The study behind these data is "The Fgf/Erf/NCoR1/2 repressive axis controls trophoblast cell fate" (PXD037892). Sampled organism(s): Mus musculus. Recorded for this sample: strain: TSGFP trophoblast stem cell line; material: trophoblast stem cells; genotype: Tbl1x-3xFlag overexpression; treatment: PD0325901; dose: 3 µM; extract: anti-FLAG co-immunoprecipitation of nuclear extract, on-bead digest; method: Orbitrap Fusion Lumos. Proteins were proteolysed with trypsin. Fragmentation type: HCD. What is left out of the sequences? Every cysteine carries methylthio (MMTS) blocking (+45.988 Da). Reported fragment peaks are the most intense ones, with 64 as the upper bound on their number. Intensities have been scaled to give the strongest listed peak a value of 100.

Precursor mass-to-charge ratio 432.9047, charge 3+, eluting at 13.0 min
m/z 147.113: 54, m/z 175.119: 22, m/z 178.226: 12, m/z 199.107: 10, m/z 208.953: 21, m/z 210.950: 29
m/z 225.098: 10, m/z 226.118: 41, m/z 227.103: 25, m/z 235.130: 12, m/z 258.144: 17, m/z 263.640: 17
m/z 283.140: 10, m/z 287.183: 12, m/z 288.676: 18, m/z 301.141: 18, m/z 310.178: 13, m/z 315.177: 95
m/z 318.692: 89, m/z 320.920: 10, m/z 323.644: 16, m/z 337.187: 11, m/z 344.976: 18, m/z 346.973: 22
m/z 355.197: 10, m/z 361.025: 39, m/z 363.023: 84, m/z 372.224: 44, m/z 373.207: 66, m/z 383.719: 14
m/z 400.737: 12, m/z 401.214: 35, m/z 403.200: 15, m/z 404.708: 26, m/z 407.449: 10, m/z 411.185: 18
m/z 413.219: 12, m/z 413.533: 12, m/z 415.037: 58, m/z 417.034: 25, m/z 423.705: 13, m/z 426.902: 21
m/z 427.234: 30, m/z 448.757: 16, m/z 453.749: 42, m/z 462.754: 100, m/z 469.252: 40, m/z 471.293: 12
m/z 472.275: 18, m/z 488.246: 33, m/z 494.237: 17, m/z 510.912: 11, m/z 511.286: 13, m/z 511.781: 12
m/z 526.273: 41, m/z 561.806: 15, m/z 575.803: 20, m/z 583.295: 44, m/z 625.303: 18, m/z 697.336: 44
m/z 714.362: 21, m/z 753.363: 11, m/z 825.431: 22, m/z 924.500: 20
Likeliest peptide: RSAPGGGNKVPQ(deam)K
Estimated probability: 0.98
Modifications: deamidation on Q12; Precursor error: -1.8 ppm; Matched intensity: 50%; Bonds covered: 9 of 12; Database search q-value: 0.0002; Taxon: Mus musculus
Interpreted peaks:
m/z 147.113: 54 = y1, m/z 175.119: 22 = n/a, m/z 178.226: 12 = n/a, m/z 199.107: 10 = int(PQ(deam)-28), m/z 208.953: 21 = n/a, m/z 210.950: 29 = n/a
m/z 225.098: 10 = n/a, m/z 226.118: 41 = int(APG), m/z 227.103: 25 = int(PQ(deam)), m/z 235.130: 12 = b5^2, m/z 258.144: 17 = y2-18, m/z 263.640: 17 = b6^2
m/z 283.140: 10 = int(APGG), m/z 287.183: 12 = a3, m/z 288.676: 18 = n/a, m/z 301.141: 18 = n/a, m/z 310.178: 13 = n/a, m/z 315.177: 95 = b3
m/z 318.692: 89 = n/a, m/z 320.920: 10 = n/a, m/z 323.644: 16 = n/a, m/z 337.187: 11 = n/a, m/z 344.976: 18 = n/a, m/z 346.973: 22 = n/a
m/z 355.197: 10 = y3-18, m/z 361.025: 39 = n/a, m/z 363.023: 84 = n/a, m/z 372.224: 44 = n/a, m/z 373.207: 66 = y3, m/z 383.719: 14 = n/a
m/z 400.737: 12 = n/a, m/z 401.214: 35 = n/a, m/z 403.200: 15 = n/a, m/z 404.708: 26 = b9-17^2, m/z 407.449: 10 = n/a, m/z 411.185: 18 = n/a
m/z 413.219: 12 = b9^2, m/z 413.533: 12 = n/a, m/z 415.037: 58 = n/a, m/z 417.034: 25 = n/a, m/z 423.705: 13 = n/a, m/z 426.902: 21 = p-18^3
m/z 427.234: 30 = p-17^3, m/z 448.757: 16 = n/a, m/z 453.749: 42 = b10-18^2, m/z 462.754: 100 = b10^2, m/z 469.252: 40 = b5, m/z 471.293: 12 = n/a
m/z 472.275: 18 = y4, m/z 488.246: 33 = n/a, m/z 494.237: 17 = n/a, m/z 510.912: 11 = n/a, m/z 511.286: 13 = b11^2, m/z 511.781: 12 = n/a
m/z 526.273: 41 = b6, m/z 561.806: 15 = n/a, m/z 575.803: 20 = b12^2, m/z 583.295: 44 = b7, m/z 625.303: 18 = n/a, m/z 697.336: 44 = b8
m/z 714.362: 21 = n/a, m/z 753.363: 11 = n/a, m/z 825.431: 22 = b9, m/z 924.500: 20 = b10